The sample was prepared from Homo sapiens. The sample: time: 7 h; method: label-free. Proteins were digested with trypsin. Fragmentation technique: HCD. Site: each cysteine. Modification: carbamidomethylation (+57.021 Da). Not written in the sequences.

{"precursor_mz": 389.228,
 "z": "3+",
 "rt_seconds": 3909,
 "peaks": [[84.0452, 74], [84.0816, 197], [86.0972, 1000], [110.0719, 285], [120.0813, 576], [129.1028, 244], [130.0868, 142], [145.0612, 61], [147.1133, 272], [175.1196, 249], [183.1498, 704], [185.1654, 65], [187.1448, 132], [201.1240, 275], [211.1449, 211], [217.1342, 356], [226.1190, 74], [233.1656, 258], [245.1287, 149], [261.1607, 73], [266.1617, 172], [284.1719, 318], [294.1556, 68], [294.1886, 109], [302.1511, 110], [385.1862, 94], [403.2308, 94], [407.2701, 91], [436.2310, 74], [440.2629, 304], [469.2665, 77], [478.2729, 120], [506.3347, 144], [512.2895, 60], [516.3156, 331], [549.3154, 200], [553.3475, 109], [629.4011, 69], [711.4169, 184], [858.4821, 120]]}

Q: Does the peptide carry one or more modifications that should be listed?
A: No, none to report.

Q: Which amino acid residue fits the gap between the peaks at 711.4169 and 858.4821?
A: Subtraction gives 147.0652, which matches the residue mass of phenylalanine (F) (147.0684).

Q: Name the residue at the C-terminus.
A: K = lysine.

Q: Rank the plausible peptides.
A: PLPFGTLGVHK (confident)

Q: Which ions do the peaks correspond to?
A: {"imm K-17": 84.0816, "imm L/I": 86.0972, "imm H": 110.0719, "imm F": 120.0813, "y1-18": 129.1028, "y1-17": 130.0868, "y1": 147.1133, "a2": 183.1498, "b2": 211.1449, "int(PF-28)": 217.1342, "int(PF)": 245.1287, "y2-18": 266.1617, "y2": 284.1719, "int(GVH)": 294.1556, "int(PFG)": 302.1511, "y4": 440.2629, "y9-18^2": 469.2665, "y9^2": 478.2729, "b5": 512.2895, "y5": 553.3475, "y7": 711.4169, "y8": 858.4821}